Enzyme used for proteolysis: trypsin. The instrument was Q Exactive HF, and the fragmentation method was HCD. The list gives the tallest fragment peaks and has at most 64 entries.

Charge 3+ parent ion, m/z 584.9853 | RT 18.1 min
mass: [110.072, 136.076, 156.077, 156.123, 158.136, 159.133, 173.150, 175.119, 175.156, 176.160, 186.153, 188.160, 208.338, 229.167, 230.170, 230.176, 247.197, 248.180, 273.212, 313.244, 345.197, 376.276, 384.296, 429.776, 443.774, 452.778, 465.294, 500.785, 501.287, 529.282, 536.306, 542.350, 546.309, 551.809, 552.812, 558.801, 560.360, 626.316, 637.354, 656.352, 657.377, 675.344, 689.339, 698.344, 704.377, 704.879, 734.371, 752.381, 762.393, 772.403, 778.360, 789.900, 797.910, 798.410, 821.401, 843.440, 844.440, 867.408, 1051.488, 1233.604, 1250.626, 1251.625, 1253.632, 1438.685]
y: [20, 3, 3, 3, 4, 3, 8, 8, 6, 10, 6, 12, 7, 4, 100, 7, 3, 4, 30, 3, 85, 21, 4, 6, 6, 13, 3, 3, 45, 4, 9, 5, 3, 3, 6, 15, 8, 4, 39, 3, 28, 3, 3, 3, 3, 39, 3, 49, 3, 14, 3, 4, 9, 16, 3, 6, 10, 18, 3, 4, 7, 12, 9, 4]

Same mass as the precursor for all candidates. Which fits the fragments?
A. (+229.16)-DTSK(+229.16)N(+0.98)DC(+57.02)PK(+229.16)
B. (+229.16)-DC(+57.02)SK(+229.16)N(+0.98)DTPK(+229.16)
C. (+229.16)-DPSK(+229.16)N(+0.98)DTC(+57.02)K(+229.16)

Option C: (+229.16)-DPSK(+229.16)N(+0.98)DTC(+57.02)K(+229.16). b and y ions matched to peaks: 4 for A, 4 for B and 13 for C.

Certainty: 99%
What each peak is: 230.170 tag ion, 345.197 b1, 376.276 y1, 443.774 b4(2+), 501.287 b5(2+), 529.282 b3, 536.306 y2, 542.350 int PSK(+229.16), 558.801 b6(2+), 637.354 y3, 656.352 y7(2+), 657.377 int PSK(+229.16)N(+0.98), 689.339 b8(2+), 704.879 y8(2+), 734.371 y4-H2O, 752.381 y4, 772.403 int PSK(+229.16)N(+0.98)D, 867.408 y5